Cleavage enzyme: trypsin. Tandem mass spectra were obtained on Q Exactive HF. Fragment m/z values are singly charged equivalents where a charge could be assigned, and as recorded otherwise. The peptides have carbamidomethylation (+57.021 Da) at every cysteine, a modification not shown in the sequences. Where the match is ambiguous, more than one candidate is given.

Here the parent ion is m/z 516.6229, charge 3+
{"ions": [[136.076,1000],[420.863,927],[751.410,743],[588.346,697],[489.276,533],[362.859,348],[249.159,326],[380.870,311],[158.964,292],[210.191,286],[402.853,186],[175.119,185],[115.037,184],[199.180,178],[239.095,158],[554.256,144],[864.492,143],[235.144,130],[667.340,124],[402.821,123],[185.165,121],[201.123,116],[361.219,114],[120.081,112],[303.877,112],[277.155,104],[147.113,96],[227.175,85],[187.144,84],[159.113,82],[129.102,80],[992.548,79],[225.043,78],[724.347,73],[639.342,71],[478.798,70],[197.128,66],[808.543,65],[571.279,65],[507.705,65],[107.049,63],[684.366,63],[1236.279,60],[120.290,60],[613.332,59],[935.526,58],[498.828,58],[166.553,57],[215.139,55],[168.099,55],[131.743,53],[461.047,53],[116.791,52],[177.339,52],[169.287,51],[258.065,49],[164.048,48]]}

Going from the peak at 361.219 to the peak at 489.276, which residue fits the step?
The spacing comes out at 128.057. That corresponds to glutamine (Q), residue mass 128.059.

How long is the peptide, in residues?
Its length is 15 residues.

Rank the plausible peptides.
ILSGNAGALYVQSVR
P(correct): 0.99

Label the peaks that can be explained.
- imm. Y, 136.076
- y1, 175.119
- a2, 199.180
- internal-LS, 201.123
- b2, 227.175
- internal-LY-CO, 249.159
- internal-LY, 277.155
- y3, 361.219
- y4, 489.276
- y5, 588.346
- b7, 613.332
- b8-NH3, 667.340
- b8, 684.366
- y6, 751.410
- y7, 864.492
- y8, 935.526
- y9, 992.548